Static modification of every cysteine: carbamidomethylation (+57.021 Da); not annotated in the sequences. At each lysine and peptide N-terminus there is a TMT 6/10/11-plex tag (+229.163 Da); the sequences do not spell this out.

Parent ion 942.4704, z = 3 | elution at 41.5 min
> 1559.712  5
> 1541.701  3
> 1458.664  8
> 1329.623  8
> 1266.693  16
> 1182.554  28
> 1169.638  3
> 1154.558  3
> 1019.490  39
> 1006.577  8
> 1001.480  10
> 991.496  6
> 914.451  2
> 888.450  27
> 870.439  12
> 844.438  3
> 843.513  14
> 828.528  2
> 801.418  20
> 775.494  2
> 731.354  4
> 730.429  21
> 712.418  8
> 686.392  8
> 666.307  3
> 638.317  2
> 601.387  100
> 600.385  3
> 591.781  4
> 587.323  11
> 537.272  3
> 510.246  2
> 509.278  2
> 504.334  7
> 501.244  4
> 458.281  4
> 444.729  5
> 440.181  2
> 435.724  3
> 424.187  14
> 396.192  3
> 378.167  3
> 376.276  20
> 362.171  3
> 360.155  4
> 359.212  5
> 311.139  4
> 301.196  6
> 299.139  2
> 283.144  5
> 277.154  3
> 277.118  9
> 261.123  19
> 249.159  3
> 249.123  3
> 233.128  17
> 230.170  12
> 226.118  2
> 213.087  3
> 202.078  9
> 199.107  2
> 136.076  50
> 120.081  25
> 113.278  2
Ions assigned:
376.276 y1 +K
504.334 y2 +Q
601.387 y3 +P
301.196 y3²⁺
730.429 y4 +E
843.513 y5 +L
1006.577 y6 +Y
1169.638 y7 +Y
1266.693 y8 +P
359.212 b1 +E
458.281 b2 +V
587.323 b3 +E
686.392 b4 +V
801.418 b5 +D
888.450 b6 +S
1019.490 b7 +M
1182.554 b8 +Y
1329.623 b9 +F
1458.664 b10 +E
1559.712 b11 +T
712.418 y4-H2O
870.439 b6-H2O
1001.480 b7-H2O
1541.701 b11-H2O
991.496 a7
1154.558 a8
199.107 int(TP)
226.118 int(PQ)
233.128 int(PY-CO)
249.123 int(FE-CO)
249.159 int(YL-CO)
261.123 int(PY)
277.118 int(FE)
277.154 int(YL)
283.144 int(YF-CO)
311.139 int(YF)
360.155 int(FET-H2O)
362.171 int(TPY)
378.167 int(FET)
424.187 int(PYY)
440.181 int(YFE)
537.272 int(PYYL)
120.081 imm. F
136.076 imm. Y
230.170 whole tag
Candidates, best first:
1) EVEVDSMYFETPYYLEPQK: 0.99
Mods: only the fixed ones
Chemical formula: C125[13C]8H195N23[15N]2O40S
Precursor error: -1.0 ppm
Backbone bonds with an ion: 18 of 18
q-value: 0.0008
Residues the ladder does not order: none

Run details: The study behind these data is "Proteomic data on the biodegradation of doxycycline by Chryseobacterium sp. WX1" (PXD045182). Sample species: Chryseobacterium sp. P567. The protein sample was treated with trypsin for digestion. Note that the data were acquired on Orbitrap Exploris 480 with HCD fragmentation.